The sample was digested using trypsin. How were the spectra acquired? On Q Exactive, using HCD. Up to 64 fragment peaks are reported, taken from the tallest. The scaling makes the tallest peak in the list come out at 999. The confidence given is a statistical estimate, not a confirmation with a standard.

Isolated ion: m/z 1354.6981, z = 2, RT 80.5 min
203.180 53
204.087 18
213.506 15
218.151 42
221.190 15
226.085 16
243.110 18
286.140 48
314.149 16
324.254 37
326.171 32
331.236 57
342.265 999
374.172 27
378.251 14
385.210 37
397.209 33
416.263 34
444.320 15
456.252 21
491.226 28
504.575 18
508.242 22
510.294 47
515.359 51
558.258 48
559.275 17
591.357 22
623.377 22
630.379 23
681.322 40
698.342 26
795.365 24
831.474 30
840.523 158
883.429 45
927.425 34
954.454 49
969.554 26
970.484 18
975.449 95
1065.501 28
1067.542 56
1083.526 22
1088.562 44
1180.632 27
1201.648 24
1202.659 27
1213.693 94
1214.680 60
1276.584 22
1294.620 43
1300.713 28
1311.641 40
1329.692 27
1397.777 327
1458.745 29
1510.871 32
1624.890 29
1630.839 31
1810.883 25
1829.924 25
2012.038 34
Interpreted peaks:
* 218.15 = y2
* 331.24 = y3
* 444.32 = y4
* 515.36 = y5
* 630.38 = y6
* 840.52 = y8
* 969.55 = y9
* 1213.69 = y11
* 1300.71 = y12
* 1397.78 = y13
* 1510.87 = y14
* 1624.89 = y15
* 286.14 = b3
* 385.21 = b4
* 456.25 = b5
* 698.34 = b7
* 1311.64 = b13
* 681.32 = b7-NH3
* 795.37 = b8-NH3
* 1294.62 = b13-NH3
* 314.15 = int. ANQ
* 326.17 = int. PLD
* 374.17 = int. PFE
* 397.21 = int. PLDA
* 510.29 = int. PLDAI
* 558.26 = int. PSPFE
* 623.38 = int. PLDAII
Putative IDs:
1) DGLVANQNSANNLPSPFEPLDAIIAK, very strong
Formula: C119H190N32O40 | Theoretical neutral mass: 2707.3817 Da | Precursor mass error: -0.0 ppm | Residues whose order the peaks leave open: D1-L3, N6-Q7, N8-N11, P16-F17, P19-L20, A25-K26